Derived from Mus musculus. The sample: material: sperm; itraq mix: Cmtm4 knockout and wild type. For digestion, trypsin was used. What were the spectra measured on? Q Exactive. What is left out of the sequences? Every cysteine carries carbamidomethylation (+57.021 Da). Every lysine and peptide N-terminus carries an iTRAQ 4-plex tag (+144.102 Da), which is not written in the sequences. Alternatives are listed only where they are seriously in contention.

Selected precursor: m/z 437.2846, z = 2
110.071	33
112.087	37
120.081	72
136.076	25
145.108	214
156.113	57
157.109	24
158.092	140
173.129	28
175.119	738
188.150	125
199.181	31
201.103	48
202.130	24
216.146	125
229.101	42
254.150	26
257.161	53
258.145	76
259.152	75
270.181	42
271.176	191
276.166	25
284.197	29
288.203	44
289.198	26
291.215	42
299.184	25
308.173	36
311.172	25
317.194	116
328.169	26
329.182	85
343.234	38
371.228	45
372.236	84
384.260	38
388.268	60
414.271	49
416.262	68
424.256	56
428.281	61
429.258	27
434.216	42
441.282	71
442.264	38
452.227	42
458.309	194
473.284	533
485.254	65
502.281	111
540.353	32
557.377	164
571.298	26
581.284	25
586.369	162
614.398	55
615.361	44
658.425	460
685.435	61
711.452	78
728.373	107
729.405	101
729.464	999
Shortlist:
1) ATVGLIR (confidence 99%)
Mods: only the fixed ones
Chemical formula: C36[13C]3H72N11[15N]O10
Theoretical neutral mass: 872.5565 Da
Mass error: -2.2 ppm
Share of listed intensity explained: 58%
Cleavages seen: 6 of 6
From protein: Catenin beta-1 (Ctnnb1, Q02248)
Taxon: Mus musculus
Observed mass: 872.555 Da
Residues the ladder does not order: none
Peak assignments:
- 112.087: imm. R-NH3
- 145.108: tag ion
- 157.109: y1-H2O+
- 158.092: y1-NH3+
- 175.119: y1+
- 188.150: a1+
- 216.146: b1+
- 258.145: internal TVG
- 270.181: internal VGL
- 271.176: y2-NH3+
- 284.197: internal GLI
- 288.203: y2+
- 289.198: a2+
- 299.184: b2-H2O+
- 317.194: b2+
- 371.228: internal TVGL
- 384.260: y3-NH3+
- 388.268: a3+
- 416.262: b3+
- 428.281: parent-H2O++
- 441.282: y4-NH3+
- 458.309: y4+
- 473.284: b4+
- 540.353: y5-NH3+
- 557.377: y5+
- 586.369: b5+
- 658.425: y6+